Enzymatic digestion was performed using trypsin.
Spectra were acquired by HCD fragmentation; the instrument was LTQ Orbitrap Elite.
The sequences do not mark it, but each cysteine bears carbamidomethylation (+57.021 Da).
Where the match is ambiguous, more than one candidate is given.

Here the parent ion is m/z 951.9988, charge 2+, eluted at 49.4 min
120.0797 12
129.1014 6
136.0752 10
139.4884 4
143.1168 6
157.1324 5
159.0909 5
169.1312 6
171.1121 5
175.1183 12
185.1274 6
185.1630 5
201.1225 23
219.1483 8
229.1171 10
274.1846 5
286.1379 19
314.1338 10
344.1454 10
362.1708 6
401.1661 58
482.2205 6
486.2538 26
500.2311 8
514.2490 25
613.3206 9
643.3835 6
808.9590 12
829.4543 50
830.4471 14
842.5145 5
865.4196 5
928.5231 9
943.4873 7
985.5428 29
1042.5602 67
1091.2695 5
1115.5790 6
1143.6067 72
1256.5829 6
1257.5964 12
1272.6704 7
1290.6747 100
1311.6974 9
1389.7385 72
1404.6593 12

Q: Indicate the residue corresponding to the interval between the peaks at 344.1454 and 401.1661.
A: The gap equals 57.0207 and corresponds to glycine (G), which has a residue mass of 57.0215.

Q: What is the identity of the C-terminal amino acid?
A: Arginine, symbol R.

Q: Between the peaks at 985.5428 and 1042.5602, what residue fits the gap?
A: Difference 57.0174, in line with glycine (G) (residue mass 57.0215).

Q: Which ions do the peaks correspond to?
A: 175.1183 = y1, 274.1846 = y2, 643.3835 = y6, 829.4543 = y8, 928.5231 = y9, 985.5428 = y10, 1042.5602 = y11, 1143.6067 = y12, 1290.6747 = y13, 1389.7385 = y14, 229.1171 = b2, 344.1454 = b3, 401.1661 = b4, 514.2490 = b5, 613.3206 = b6, 1272.6704 = y13-H2O, 201.1225 = a2, 486.2538 = a5, 943.4873 = prec-NH3²⁺, 143.1168 = internal GI-CO, 157.1324 = internal AL-CO, 171.1121 = internal GI, 185.1274 = internal AL, 286.1379 = internal IDG, 120.0797 = imm(F)

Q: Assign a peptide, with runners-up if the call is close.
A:
  DIDGIVFTGGVGENAALVR (prob. 99%)

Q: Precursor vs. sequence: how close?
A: m/z calculated: 951.9996. Resulting error: -0.9 ppm.

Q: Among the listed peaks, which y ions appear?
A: y1, y2, y6, y8, y9, y10, y11, y12, y13 and y14.